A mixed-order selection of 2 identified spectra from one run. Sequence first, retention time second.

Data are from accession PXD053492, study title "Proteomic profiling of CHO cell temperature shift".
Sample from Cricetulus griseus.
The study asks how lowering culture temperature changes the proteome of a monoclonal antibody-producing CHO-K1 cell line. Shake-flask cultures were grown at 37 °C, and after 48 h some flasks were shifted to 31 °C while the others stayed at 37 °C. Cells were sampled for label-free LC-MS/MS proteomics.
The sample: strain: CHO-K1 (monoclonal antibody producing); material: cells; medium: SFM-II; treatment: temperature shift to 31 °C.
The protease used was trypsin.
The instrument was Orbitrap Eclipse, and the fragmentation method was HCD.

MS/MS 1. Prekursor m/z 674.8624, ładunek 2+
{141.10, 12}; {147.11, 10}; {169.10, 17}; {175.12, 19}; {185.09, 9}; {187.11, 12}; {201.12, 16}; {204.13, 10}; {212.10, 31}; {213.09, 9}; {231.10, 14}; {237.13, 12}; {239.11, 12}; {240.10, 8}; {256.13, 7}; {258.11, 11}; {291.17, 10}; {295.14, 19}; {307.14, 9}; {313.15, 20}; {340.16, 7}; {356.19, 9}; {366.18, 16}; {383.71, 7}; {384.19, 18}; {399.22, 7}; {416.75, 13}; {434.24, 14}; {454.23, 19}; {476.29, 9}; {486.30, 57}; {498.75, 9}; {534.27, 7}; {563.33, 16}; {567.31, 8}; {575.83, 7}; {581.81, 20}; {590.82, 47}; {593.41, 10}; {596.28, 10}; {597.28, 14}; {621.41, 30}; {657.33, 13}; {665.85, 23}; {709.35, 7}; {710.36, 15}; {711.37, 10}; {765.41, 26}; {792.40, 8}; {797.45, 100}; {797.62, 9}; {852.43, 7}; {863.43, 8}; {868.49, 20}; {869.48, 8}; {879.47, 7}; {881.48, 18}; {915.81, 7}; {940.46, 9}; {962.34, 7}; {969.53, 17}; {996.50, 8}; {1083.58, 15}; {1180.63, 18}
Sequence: PAPNTAPVDPTLR, 0.99
Annotated peaks: 141.10 -> a2, 169.10 -> b2, 175.12 -> y1, 295.14 -> int PNT-H2O, 313.15 -> int PNT, 384.19 -> int APNT, 486.30 -> y4, 534.27 -> b6-H2O, 581.81 -> y11-H2O^2, 590.82 -> y11^2, 665.85 -> precursor-H2O^2, 797.45 -> y7, 863.43 -> b9, 868.49 -> y8, 969.53 -> y9, 1083.58 -> y10, 1180.63 -> y11
Elution time: 55.8 minutes

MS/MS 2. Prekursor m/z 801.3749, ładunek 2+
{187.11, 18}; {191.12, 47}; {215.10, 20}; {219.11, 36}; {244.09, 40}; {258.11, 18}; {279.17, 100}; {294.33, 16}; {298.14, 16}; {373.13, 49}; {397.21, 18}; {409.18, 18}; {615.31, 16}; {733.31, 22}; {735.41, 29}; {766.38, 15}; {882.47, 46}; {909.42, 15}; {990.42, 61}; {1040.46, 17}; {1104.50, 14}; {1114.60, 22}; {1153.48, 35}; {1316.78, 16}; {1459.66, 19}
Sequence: DQEVNFQEYVAFL, 0.99
Annotated peaks: 191.12 -> int AF-CO, 219.11 -> int AF, 244.09 -> b2, 258.11 -> int QE, 279.17 -> y2, 373.13 -> b3, 733.31 -> b6, 990.42 -> b8, 1153.48 -> b9
Elution time: 141.5 minutes